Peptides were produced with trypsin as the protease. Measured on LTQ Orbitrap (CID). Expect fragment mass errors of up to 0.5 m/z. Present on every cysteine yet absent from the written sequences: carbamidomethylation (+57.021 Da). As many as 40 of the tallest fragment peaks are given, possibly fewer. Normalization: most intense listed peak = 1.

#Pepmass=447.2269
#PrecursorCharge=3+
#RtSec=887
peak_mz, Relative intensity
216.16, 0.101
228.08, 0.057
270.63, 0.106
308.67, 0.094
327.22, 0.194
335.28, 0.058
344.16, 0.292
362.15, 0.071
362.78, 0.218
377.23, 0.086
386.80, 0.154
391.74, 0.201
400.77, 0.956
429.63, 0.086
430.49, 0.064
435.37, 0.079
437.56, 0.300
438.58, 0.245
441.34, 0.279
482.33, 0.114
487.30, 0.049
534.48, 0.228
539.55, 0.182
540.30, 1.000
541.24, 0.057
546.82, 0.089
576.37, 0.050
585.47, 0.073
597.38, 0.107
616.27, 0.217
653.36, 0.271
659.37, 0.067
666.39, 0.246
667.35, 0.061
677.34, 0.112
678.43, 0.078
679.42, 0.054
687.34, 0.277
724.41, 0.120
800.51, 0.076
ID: SKAEAEALYQ[+0.9840]TK
Confidence in the match: 98%
Other candidates: none
Mods: deamidation on Q10
Chemical formula: C58H94N14O22
Calculated mass: 1338.6667 Da
Precursor mass error: -5.8 ppm
Matched intensity: 69%
Cleavages seen: 8 of 11
Neutral mass: 1338.659 Da
Peak annotations:
* 216.16 = b2
* 270.63 = y4^2+
* 308.67 = b6^2+
* 327.22 = y5^2+
* 335.28 = b7-H2O^2+
* 344.16 = b7^2+
* 362.78 = y6^2+
* 377.23 = y3
* 391.74 = b8-H2O^2+
* 400.77 = b8^2+
* 441.34 = precursor-H2O^3+
* 482.33 = b9^2+
* 487.30 = b5
* 540.30 = y4
* 541.24 = y4 iso1
* 546.82 = b10^2+
* 597.38 = b11^2+
* 616.27 = b6
* 653.36 = y5
* 687.34 = b7
* 724.41 = y6
* 800.51 = b8